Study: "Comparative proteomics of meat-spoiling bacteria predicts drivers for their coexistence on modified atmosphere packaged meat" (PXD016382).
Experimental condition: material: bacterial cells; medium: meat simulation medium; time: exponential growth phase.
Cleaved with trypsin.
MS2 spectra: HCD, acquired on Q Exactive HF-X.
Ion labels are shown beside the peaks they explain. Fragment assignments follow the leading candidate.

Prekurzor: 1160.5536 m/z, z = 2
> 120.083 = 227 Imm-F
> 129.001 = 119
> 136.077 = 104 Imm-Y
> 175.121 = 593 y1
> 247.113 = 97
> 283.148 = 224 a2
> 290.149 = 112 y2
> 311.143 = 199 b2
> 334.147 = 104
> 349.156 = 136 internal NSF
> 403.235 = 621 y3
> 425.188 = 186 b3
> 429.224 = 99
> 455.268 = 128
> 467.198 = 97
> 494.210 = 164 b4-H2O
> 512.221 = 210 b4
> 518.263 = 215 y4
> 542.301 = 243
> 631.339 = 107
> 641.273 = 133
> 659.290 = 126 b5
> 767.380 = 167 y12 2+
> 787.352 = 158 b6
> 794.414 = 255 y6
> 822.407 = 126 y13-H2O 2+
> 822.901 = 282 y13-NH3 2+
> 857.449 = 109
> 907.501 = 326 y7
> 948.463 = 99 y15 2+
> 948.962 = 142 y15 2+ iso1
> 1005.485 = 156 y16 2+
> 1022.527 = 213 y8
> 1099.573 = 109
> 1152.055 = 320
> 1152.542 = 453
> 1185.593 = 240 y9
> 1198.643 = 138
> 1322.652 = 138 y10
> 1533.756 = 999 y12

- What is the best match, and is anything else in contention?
  FYNSFQPNHYDIYLDIDR
Confidence: near certain
Likely co-fragmented peptide: VM[Oxidation]SLLSDM[Oxidation]NVVELSEVSPNPK (2+, m/z 1160.59): b2 247.113, b3 334.147, y4 455.268, y5 542.301, y8 857.449, y10 1099.573, y11 1198.643